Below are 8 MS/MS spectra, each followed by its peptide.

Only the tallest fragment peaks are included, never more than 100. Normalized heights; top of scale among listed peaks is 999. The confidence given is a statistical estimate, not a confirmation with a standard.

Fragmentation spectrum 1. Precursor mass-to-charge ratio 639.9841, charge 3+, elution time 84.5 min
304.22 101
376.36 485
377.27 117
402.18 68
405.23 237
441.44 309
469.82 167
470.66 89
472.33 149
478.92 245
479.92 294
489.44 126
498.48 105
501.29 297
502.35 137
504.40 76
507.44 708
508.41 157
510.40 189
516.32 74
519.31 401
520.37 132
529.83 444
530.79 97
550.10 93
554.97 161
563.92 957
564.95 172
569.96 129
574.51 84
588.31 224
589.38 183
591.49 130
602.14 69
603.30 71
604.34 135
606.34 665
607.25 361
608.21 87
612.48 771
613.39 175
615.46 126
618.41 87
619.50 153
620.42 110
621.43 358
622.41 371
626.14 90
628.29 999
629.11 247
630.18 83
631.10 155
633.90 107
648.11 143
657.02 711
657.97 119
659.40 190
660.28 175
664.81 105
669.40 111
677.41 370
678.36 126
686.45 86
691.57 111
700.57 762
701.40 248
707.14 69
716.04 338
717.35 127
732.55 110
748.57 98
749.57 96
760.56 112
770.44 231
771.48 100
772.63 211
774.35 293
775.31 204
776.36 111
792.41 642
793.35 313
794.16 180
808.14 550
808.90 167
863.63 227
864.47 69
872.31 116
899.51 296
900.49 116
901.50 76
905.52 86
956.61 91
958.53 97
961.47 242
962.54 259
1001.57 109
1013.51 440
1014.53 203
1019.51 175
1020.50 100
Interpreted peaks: 304.22 (y2), 402.18 (b2), 405.23 (y3), 478.92 (b8++), 501.29 (y4-H2O or y10-H2O++), 507.44 (b9++), 510.40 (y10++), 519.31 (y4), 520.37 (y4 M+1), 563.92 (b10++), 588.31 (y5-H2O), 606.34 (y5), 612.48 (b4 or b11-H2O++), 621.43 (b11++), 657.02 (b12++), 659.40 (y6-H2O), 669.40 (b5), 677.41 (y6), 678.36 (y6 M+1), 700.57 (b13++), 770.44 (b6), 771.48 (b6 M+1), 774.35 (y7-H2O), 792.41 (y7), 793.35 (y7 M+1), 808.14 (b15++), 899.51 (b7), 900.49 (b7 M+1), 905.52 (y8), 956.61 (b8), 962.54 (y9), 1013.51 (b9), 1014.53 (b9 M+1), 1019.51 (y10), 1020.50 (y10 M+1)
Top hit: (tmt)-GDPLGTEGGLDASNTER
Posterior probability: 0.99
Other candidates: none in contention

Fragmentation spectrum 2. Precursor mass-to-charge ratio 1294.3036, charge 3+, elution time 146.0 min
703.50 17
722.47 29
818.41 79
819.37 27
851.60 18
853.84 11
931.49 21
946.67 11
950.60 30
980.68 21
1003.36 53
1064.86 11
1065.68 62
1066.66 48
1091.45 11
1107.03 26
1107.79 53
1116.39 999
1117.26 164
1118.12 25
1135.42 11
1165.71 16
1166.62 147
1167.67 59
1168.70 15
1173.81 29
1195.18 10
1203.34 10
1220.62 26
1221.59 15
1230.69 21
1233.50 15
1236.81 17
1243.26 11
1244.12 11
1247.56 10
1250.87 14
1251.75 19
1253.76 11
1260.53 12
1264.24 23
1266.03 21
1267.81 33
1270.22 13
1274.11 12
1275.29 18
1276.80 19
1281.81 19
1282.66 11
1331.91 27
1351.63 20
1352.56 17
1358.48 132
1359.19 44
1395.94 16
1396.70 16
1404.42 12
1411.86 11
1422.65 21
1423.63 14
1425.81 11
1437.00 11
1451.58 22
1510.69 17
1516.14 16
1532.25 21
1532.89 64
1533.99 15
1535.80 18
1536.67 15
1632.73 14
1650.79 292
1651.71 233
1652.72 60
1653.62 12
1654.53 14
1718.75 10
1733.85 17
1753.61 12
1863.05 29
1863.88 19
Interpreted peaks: 722.47 (y5), 818.41 (b6), 819.37 (b6 M+1), 931.49 (b7), 980.68 (y7), 1003.36 (y16++), 1116.39 (y18++), 1166.62 (y9), 1167.67 (y9 M+1), 1173.81 (y19++), 1220.62 (b9), 1221.59 (b9 M+1), 1351.63 (b10), 1352.56 (b10 M+1), 1358.48 (b22++), 1422.65 (b11), 1423.63 (b11 M+1), 1532.25 (y25++), 1650.79 (b13), 1651.71 (b13 M+1)
Top hit: (tmt)-GEASEDLC(cam)EMALDPELLLLRDDGEEEFAGAK(tmt)
Posterior probability: 0.99
Other candidates: none in contention

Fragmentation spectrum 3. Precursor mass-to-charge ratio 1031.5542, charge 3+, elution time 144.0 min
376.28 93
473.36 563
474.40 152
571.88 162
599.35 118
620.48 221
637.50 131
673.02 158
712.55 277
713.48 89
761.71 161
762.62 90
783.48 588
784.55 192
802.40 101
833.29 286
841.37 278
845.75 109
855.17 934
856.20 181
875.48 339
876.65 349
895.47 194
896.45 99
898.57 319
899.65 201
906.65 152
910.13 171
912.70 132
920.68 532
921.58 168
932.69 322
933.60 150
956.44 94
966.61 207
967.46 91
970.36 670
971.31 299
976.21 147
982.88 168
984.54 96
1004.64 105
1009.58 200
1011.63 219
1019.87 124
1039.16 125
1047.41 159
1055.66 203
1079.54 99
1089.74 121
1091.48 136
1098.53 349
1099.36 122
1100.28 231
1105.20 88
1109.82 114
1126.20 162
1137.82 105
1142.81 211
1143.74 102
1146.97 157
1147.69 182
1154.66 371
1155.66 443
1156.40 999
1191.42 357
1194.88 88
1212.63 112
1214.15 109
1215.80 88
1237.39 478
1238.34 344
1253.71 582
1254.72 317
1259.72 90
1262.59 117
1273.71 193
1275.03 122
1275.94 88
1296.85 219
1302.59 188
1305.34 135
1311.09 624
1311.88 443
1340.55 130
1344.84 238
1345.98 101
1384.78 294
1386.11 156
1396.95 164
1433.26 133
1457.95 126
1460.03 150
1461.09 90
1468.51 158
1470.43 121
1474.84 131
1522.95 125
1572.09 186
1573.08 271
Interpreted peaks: 376.28 (y1), 473.36 (y2), 474.40 (y2 M+1), 599.35 (b4), 620.48 (y3), 673.02 (b11++), 712.55 (b5), 713.48 (b5 M+1), 783.48 (y4), 784.55 (y4 M+1), 855.17 (b14++), 898.57 (y5), 899.65 (y5 M+1), 920.68 (b15++), 932.69 (b7), 933.60 (b7 M+1), 970.36 (b16++), 976.21 (y14++), 1009.58 (y6-NH3), 1011.63 (b8-H2O), 1098.53 (b18++), 1109.82 (y17++), 1142.81 (b9), 1143.74 (b9 M+1), 1154.66 (y7), 1155.66 (b19++), 1191.42 (y18++), 1237.39 (b20++), 1253.71 (y8), 1254.72 (y8 M+1), 1273.71 (b10), 1311.09 (b21++), 1340.55 (y21++), 1344.84 (b11), 1345.98 (b11 M+1), 1384.78 (y9), 1396.95 (y22++), 1457.95 (b12)
Top hit: (tmt)-AIANLYGPLMALNHMVQQDYFPK(tmt)
Posterior probability: 0.99
Other candidates: none in contention

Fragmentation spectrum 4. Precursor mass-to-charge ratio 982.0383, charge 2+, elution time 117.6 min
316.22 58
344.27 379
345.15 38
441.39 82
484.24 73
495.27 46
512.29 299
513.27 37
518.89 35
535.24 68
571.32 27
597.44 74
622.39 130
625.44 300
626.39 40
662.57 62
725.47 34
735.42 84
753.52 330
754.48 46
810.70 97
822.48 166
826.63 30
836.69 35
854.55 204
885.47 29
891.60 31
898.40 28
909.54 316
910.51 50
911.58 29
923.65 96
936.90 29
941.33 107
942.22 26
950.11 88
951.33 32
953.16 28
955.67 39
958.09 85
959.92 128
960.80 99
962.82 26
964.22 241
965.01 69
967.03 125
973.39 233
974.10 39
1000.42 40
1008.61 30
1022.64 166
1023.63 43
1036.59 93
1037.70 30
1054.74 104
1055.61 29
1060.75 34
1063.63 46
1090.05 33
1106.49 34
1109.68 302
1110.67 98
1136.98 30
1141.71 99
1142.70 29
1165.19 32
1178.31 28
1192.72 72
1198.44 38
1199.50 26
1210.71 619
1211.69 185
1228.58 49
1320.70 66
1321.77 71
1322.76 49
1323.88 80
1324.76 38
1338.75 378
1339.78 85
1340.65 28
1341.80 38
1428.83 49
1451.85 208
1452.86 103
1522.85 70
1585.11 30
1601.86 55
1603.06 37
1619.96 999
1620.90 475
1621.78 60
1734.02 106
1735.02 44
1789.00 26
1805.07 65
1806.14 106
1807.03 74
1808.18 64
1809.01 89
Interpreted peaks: 316.22 (a1), 344.27 (b1), 441.39 (b2), 495.27 (b3-NH3), 512.29 (b3), 513.27 (b3 M+1), 535.24 (y5), 597.44 (a4), 622.39 (y6), 625.44 (b4), 626.39 (b4 M+1), 725.47 (a5), 735.42 (y7), 753.52 (b5), 754.48 (b5 M+1), 810.70 (y16++), 822.48 (y8), 826.63 (a6), 836.69 (b6-H2O), 854.55 (b6), 891.60 (y9-H2O), 909.54 (y9), 910.51 (y9 M+1), 923.65 (b7-H2O), 973.39 (prec-H2O++), 1022.64 (y10), 1023.63 (y10 M+1), 1036.59 (b8-H2O), 1054.74 (b8), 1055.61 (b8 M+1), 1109.68 (y11), 1110.67 (y11 M+1), 1141.71 (b9), 1142.70 (b9 M+1), 1192.72 (y12-H2O), 1210.71 (y12), 1320.70 (y13-H2O), 1321.77 (y13-NH3), 1322.76 (y13-NH3 M+1), 1323.88 (b11-H2O), 1338.75 (y13), 1339.78 (y13 M+1), 1341.80 (b11), 1428.83 (b12), 1451.85 (y14), 1452.86 (y14 M+1), 1522.85 (y15), 1601.86 (y16-H2O), 1619.96 (y16), 1620.90 (y16 M+1), 1789.00 (b16)
Top hit: (tmt)-NPALQTSLSSLSSSVSR
Posterior probability: 0.99
Other candidates: none in contention

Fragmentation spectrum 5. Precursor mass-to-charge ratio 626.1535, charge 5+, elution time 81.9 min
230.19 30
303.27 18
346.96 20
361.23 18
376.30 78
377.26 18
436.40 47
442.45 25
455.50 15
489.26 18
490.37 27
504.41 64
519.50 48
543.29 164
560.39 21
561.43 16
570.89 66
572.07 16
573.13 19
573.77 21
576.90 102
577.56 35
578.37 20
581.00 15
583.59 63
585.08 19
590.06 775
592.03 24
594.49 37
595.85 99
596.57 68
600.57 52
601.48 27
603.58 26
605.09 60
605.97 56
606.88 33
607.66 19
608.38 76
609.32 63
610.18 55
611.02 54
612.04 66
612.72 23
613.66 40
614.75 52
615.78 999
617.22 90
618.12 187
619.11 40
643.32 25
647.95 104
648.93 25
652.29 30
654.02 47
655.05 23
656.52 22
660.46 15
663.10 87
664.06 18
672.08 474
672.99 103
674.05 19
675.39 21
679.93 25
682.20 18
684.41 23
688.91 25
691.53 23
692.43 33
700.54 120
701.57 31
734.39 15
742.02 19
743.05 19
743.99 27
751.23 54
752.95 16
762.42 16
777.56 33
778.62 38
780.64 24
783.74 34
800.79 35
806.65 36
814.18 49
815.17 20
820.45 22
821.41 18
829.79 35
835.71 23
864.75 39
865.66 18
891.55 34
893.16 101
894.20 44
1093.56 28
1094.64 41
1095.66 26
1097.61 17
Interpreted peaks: 376.30 (y1), 377.26 (y1 M+1), 442.45 (b2), 504.41 (y2), 663.10 (b9-H2O++ or y11-H2O++), 672.08 (b9++ or y11++), 692.43 (y4), 700.54 (y12++), 893.16 (y17++ or b15++)
Top hit: (tmt)-VLGQSSSK(tmt)PAAAATGPPPGNTSSTQK(tmt)
Posterior probability: 0.90
Other candidates: none in contention

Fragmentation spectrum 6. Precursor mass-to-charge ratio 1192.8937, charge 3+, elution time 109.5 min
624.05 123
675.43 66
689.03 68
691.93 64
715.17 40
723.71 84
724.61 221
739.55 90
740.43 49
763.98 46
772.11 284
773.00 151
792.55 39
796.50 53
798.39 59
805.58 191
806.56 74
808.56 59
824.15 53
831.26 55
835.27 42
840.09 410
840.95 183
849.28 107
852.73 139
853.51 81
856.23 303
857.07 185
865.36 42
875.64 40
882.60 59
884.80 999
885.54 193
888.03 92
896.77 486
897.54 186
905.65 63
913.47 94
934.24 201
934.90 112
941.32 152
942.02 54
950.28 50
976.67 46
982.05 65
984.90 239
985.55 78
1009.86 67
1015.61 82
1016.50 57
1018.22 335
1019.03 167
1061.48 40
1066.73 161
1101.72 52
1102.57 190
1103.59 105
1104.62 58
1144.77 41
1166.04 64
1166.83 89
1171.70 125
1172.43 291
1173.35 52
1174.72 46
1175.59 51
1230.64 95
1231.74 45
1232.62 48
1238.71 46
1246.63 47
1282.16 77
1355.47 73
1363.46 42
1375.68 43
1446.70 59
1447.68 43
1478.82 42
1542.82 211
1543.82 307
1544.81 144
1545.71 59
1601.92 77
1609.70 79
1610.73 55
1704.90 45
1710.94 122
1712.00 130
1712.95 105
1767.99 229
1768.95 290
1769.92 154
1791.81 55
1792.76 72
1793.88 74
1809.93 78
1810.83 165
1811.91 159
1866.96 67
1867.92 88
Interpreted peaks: 624.05 (b9++), 723.71 (y10++ or b11++), 739.55 (y4), 740.43 (y4 M+1), 772.11 (y11++), 798.39 (b5), 805.58 (b12++), 840.09 (b13-H2O++), 849.28 (b13++), 852.73 (y5), 856.23 (y13++), 884.80 (y14++), 885.54 (a6), 896.77 (b14-H2O++), 905.65 (b14++), 913.47 (b6), 934.24 (b15++), 941.32 (y15++), 984.90 (y16++), 1015.61 (y6), 1016.50 (y6 M+1), 1018.22 (b17++), 1066.73 (b18++), 1102.57 (y7), 1103.59 (y7 M+1), 1230.64 (y8), 1231.74 (y8 M+1), 1246.63 (b9), 1375.68 (b10), 1446.70 (b11), 1447.68 (b11 M+1), 1542.82 (y11), 1609.70 (b12), 1610.73 (b12 M+1), 1710.94 (y13), 1712.00 (y13 M+1), 1767.99 (y14), 1768.95 (y14 M+1), 1791.81 (b14-H2O), 1809.93 (b14), 1866.96 (b15), 1867.92 (b15 M+1)
Top hit: (tmt)-NSMHVDM(ox)ADEAYSIGPAPSQQSYLSM(ox)EK(tmt)
Posterior probability: 0.90
Other candidates: (tmt)-NSM(ox)HVDMADEAYSIGPAPSQQSYLSM(ox)EK(tmt), probability 0.10
Same sequence; the site is what is uncertain.

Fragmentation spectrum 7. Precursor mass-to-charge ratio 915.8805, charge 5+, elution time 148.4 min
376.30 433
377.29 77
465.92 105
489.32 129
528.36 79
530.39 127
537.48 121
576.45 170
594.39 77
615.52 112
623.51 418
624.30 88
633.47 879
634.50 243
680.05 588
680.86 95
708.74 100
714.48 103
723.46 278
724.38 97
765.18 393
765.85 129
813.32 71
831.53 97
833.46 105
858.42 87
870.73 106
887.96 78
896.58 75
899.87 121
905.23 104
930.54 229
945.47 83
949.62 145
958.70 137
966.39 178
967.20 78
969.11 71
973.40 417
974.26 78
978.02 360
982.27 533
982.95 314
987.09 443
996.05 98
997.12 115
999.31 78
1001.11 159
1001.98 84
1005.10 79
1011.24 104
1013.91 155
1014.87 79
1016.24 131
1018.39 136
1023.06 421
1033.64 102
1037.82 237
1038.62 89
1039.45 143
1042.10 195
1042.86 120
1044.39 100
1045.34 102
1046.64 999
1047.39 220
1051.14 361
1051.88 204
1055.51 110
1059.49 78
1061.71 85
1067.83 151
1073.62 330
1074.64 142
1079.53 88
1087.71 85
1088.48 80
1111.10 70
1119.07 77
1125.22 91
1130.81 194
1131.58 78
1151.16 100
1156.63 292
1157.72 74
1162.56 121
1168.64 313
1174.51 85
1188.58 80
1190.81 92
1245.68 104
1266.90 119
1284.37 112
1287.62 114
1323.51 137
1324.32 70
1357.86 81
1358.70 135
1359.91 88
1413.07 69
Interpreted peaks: 376.30 (y1), 377.29 (y1 M+1), 489.32 (y2), 537.48 (y8++), 576.45 (y3), 623.51 (b9++), 633.47 (y4), 634.50 (y4 M+1), 680.05 (b10++), 831.53 (b5), 930.54 (b6), 1059.49 (b7), 1073.62 (y8), 1074.64 (y8 M+1), 1079.53 (y18++), 1188.58 (b8), 1245.68 (b9), 1266.90 (b20++), 1323.51 (b21++), 1357.86 (b22-H2O++), 1358.70 (b10)
Top hit: (tmt)-NNIEMVEEGISTC(cam)ENLQDLLLSSNSLQQLPETIGSLK(tmt)
Posterior probability: 0.90
Other candidates: none in contention

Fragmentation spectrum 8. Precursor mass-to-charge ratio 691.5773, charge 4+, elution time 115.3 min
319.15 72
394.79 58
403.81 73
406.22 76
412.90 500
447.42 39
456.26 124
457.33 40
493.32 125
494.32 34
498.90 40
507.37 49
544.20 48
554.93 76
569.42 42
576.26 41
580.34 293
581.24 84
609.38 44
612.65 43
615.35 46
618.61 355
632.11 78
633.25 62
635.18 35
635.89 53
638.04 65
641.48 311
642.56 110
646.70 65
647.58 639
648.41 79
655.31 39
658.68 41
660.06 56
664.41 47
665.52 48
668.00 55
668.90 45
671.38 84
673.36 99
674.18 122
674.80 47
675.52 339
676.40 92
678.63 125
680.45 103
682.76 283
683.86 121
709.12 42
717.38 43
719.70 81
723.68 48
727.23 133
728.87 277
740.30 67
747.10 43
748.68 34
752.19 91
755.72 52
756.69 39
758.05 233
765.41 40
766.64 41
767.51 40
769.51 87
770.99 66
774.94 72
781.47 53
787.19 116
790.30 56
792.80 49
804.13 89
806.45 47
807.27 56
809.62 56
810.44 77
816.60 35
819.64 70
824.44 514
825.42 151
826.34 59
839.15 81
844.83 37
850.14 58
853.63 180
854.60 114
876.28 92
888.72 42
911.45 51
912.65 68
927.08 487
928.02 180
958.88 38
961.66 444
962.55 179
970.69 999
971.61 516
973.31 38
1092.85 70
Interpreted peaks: 319.15 (y3), 406.22 (y4), 412.90 (y8++), 456.26 (y9++), 493.32 (y5), 494.32 (y5 M+1), 580.34 (y6), 581.24 (y6 M+1), 664.41 (b4), 719.70 (y13++), 727.23 (y7), 765.41 (b5), 824.44 (y8), 825.42 (y8 M+1), 853.63 (b13++), 876.28 (y16++), 911.45 (y9), 961.66 (b15-H2O++), 970.69 (b15++)
Top hit: (tmt)-AM(ox)TDTFTLQAHDQFSPFSSSSGR
Posterior probability: 0.99
Other candidates: none in contention

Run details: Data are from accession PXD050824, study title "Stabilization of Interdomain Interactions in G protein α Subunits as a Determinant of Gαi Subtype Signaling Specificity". Sample origin: Homo sapiens. Enzyme: trypsin. Instrument: Orbitrap Fusion (fragmentation by CID). Expect fragment mass errors of up to 0.5 m/z.